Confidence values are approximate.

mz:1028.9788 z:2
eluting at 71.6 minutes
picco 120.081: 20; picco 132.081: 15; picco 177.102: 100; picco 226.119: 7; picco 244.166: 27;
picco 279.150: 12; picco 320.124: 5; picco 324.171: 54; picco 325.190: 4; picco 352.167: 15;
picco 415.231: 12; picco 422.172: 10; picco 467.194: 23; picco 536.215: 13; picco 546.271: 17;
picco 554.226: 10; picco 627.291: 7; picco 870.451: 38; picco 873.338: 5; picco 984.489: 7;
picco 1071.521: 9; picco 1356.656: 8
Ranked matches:
1) (+57.02)-FFDSFGDLSNPGAVMGNPK (0.75)
Observed mass: 2055.943 Da
Assigned peaks:
- 177.102: a1
- 324.171: a2
- 870.451: y9
- 244.166: y2
- 467.194: b3
- 120.081: imm. F
- 546.271: y5
- 352.167: b2
- 536.215: b4-18
- 415.231: y4
- 554.226: b4
- 1071.521: y11
- 1356.656: y14
- 226.119: int PGA
- 984.489: y10
- 320.124: int FGD
- 873.338: b7

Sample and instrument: Sample source (organism): Equus caballus. Sample details: material: synovial fluid; extract: ProteoMiner depleted. Enzymatic digestion was performed using trypsin. For these measurements the instrument was Q Exactive.